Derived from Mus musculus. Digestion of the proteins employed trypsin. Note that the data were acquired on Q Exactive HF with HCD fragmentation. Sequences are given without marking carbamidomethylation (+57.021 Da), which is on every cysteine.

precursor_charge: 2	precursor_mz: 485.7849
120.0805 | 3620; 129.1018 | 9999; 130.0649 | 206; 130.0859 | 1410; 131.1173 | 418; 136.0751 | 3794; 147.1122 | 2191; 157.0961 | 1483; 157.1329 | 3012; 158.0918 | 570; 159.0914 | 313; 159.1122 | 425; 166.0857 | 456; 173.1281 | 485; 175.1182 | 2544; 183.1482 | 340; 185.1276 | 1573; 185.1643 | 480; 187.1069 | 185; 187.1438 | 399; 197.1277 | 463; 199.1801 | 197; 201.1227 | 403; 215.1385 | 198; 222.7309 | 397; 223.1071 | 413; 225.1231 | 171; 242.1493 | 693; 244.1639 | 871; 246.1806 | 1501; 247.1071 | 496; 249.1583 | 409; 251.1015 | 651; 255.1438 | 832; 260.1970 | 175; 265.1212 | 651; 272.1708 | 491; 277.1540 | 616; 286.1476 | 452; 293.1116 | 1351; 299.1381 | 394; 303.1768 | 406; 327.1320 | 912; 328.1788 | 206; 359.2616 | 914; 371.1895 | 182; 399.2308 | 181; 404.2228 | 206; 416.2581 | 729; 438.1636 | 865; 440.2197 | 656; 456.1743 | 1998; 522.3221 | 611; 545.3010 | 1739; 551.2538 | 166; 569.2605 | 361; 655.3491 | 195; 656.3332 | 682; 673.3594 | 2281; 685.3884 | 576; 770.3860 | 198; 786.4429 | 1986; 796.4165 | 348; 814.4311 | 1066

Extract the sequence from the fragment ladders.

For the precursor at m/z 485.7849 in charge state 2+, the neutral mass is 969.555 Da.

Beginning at water plus a proton (19.018), read the y ions from the C-terminus:
y1 175.1182: +156.1004 = R
y2 303.1768: +128.0586 = Q
y3 416.2581: +113.0813 = L/I
y4 545.3010: +129.0429 = E
y5 673.3594: +128.0584 = Q
y6 786.4429: +113.0835 = L/I
Delta (MH+ - last y): 184.12 = a gap (could be A + L/I, in either order)

Sequence with mass gaps: [184.12 Da]LQELQR. Each L may be isoleucine.

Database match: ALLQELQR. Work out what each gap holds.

- AL: calculated 184.121, observed 184.12
Calculated mass 969.561 Da; observed 969.555 Da.

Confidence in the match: 0.99
Fragment annotation: y1 175.12; y2 303.18; y3 416.26; y4 545.30; y5 673.36; y6 786.44; b2 185.13; y1-NH3 158.09; y2-NH3 286.15; y3-NH3 399.23; y5-H2O 655.35; y5-NH3 656.33; y5-H2O(2+) 328.18; a2 157.13; int LQE 371.19
Probably co-isolated: GVEYYLVK/2 at m/z 485.76, with y1 147.11; b2 157.10; y2 246.18; y3 359.26; y4 522.32; y5 685.39; y6 814.43